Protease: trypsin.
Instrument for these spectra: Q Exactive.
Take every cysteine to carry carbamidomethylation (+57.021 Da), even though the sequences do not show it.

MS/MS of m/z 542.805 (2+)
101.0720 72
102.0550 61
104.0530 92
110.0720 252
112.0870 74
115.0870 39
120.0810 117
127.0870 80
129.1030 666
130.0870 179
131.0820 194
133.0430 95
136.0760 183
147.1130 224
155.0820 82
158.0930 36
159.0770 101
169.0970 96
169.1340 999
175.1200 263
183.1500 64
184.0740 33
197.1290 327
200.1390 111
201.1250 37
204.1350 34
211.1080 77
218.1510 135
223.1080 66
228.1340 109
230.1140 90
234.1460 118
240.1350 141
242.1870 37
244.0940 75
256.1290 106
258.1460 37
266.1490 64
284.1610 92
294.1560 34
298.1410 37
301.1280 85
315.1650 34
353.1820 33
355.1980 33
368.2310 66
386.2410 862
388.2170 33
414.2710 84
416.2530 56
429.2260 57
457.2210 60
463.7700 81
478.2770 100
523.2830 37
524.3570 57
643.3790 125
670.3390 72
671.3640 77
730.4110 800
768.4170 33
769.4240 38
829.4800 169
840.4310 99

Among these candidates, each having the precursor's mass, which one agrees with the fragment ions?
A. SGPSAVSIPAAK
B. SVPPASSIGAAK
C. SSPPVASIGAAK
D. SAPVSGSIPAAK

Candidate D. b and y ions matched: 3 for A, 3 for B, 2 for C and 10 for D.

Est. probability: 99%
Assigned peaks:
m/z 386.2410: y4
m/z 730.4110: y8
m/z 129.1030: y1-18
m/z 147.1130: y1
m/z 131.0820: a2
m/z 130.0870: y1-17
m/z 829.4800: y9
m/z 240.1350: internal-PAA
m/z 218.1510: y2
m/z 643.3790: y7
m/z 200.1390: y2-18
m/z 228.1340: a3
m/z 256.1290: b3
m/z 159.0770: b2
m/z 284.1610: internal-PVS
m/z 463.7700: y10^2
m/z 368.2310: y4-18
m/z 266.1490: internal-PVS-18
m/z 258.1460: internal-GSI
m/z 201.1250: y2-17
m/z 355.1980: b4